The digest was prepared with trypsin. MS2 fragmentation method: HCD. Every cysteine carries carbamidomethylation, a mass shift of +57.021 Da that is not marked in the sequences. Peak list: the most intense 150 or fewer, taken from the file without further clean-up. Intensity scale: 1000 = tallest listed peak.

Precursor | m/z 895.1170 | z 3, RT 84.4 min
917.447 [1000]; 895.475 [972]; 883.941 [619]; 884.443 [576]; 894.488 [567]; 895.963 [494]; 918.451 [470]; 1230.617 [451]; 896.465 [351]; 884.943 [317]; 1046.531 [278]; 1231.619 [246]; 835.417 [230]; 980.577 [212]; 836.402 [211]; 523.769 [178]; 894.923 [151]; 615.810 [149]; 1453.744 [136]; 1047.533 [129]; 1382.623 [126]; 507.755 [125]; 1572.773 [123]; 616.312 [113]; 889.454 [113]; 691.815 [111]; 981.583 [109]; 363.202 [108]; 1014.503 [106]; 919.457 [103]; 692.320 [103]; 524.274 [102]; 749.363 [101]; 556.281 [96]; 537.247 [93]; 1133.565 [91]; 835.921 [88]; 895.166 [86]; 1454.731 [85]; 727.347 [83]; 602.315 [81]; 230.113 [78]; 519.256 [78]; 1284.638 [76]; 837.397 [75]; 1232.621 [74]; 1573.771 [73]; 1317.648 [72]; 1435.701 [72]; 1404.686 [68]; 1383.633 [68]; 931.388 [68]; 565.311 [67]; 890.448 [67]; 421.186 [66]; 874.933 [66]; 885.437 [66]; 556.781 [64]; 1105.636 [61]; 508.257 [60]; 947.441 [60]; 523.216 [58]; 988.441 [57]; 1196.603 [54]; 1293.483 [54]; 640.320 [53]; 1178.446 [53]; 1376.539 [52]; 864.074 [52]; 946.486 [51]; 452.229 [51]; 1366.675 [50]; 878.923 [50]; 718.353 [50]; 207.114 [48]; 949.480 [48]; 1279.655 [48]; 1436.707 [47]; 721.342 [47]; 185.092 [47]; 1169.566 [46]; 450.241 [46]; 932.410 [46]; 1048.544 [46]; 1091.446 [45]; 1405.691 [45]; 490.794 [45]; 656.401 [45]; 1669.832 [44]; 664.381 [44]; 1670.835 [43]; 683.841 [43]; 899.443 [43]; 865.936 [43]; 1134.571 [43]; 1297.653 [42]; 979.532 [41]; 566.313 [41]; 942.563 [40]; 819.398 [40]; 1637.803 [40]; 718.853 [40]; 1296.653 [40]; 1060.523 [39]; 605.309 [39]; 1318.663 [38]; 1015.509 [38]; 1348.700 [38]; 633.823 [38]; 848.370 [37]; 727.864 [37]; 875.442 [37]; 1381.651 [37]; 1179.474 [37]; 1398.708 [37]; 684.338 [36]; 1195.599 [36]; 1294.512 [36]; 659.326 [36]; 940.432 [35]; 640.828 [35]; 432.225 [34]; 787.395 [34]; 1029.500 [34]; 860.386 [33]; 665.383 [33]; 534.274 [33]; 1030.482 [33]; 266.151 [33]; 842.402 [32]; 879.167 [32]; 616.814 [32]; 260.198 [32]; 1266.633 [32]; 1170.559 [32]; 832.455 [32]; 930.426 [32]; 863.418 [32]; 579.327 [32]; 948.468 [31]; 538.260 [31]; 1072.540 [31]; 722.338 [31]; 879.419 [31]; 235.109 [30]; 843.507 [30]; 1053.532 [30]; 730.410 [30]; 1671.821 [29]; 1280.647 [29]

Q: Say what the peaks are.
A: [(421.19, "y4"), (534.27, "y5 +L"), (605.31, "y6 +A"), (749.36, "y8 +GS"), (836.40, "y9 +S"), (949.48, "y10 +L"), (1046.53, "y11 +P"), (523.77, "y11^2"), (1133.57, "y12 +S"), (1230.62, "y13 +P"), (615.81, "y13^2"), (1317.65, "y14 +S"), (659.33, "y14^2"), (1404.69, "y15 +S"), (1572.77, "y17 +PA"), (1669.83, "y18 +P"), (835.42, "y18^2"), (883.94, "y19^2 +P"), (537.25, "b6"), (917.45, "b10"), (1014.50, "b11 +P"), (507.76, "b11^2"), (556.28, "b12^2 +P"), (1279.66, "b14 +PA"), (640.32, "b14^2"), (1366.68, "b15 +S"), (683.84, "b15^2"), (1637.80, "b18 +SPS"), (819.40, "b18^2"), (1029.50, "y11-17"), (874.93, "y19-18^2"), (899.44, "b10-18"), (1435.70, "b16-18"), (718.35, "b16-18^2"), (889.45, "a10"), (185.09, "PS internal"), (266.15, "PPA internal"), (363.20, "PPPA internal"), (508.26, "b11^2 iso1"), (524.27, "y11^2 iso1"), (556.78, "b12^2 iso1"), (616.31, "y13^2 iso1"), (616.81, "y13^2 iso2"), (684.34, "b15^2 iso1"), (718.85, "b16-18^2 iso1"), (835.92, "y18^2 iso1"), (875.44, "y19-18^2 iso1"), (884.44, "y19^2 iso1"), (884.94, "y19^2 iso2"), (885.44, "y19^2 iso3"), (918.45, "b10 iso1"), (919.46, "b10 iso2"), (1015.51, "b11 iso1"), (1047.53, "y11 iso1"), (1048.54, "y11 iso2"), (1134.57, "y12 iso1"), (1231.62, "y13 iso1"), (1232.62, "y13 iso2"), (1405.69, "y15 iso1"), (1436.71, "b16-18 iso1"), (1573.77, "y17 iso1"), (1670.84, "y18 iso1")]

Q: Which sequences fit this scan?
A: GGPTSHPSPVPPPASSPSPLSGSALCGGK [very strong]